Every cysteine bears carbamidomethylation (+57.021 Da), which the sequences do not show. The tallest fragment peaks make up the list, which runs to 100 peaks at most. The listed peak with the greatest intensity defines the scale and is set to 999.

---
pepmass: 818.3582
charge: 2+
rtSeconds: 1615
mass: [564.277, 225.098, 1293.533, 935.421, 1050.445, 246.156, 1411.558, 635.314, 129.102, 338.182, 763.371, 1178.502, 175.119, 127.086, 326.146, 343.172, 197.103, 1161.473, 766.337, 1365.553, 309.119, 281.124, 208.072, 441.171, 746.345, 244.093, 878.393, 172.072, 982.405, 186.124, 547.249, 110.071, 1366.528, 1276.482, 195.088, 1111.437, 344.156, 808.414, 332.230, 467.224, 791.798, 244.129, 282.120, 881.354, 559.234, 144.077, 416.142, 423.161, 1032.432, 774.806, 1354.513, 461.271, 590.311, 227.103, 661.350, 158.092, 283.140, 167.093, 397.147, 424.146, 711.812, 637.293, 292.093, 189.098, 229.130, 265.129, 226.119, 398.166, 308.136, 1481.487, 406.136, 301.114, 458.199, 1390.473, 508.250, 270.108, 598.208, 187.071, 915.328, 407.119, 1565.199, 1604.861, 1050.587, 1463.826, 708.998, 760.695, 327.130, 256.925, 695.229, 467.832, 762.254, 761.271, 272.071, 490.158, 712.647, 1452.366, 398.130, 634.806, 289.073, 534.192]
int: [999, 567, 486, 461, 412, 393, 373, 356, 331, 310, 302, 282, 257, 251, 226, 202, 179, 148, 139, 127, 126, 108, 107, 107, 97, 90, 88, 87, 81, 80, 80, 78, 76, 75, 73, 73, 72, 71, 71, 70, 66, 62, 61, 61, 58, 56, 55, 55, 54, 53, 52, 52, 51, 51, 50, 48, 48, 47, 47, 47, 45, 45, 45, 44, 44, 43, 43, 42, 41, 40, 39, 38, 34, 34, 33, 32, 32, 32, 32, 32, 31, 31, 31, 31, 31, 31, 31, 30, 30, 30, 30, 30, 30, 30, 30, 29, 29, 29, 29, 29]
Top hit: (carb)-NGKDQDGDQAPEYR
P(correct): 70%
Competing matches: NGK(carb)DQDGDQAPEYR (prob. 20%)
Too few site-determining ions to place the modification firmly.
Protein's organism: Homo sapiens
Fragment assignments for the first candidate:
- y1-NH3, 158.092
- y1, 175.119
- GK internal, 186.124
- PE internal, 227.103
- DQ internal, 244.093
- KD internal, 244.129
- QDG internal, 301.114
- b3-NH3, 326.146
- y2, 338.182
- b3, 343.172
- DQDG internal, 416.142
- b4-NH3, 441.171
- b4, 458.199
- y3, 467.224
- y4-NH3, 547.249
- y4, 564.277
- y5, 635.314
- y6-NH3, 746.345
- y6, 763.371
- y7, 878.393
- y8, 935.421
- y9-H2O, 1032.432
- y9, 1050.445
- y10-NH3, 1161.473
- y10, 1178.502
- y11, 1293.533

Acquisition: The sample was prepared from Homo sapiens. Sample conditions: clinical group: histologically normal; time: adult; material: spinal cord; extract: basic reversed-phase peptide fractionation; method: basic reversed-phase fractionation, LTQ Orbitrap Elite; fraction: 08. Proteolysis was carried out with trypsin. Ion dissociation was performed by HCD.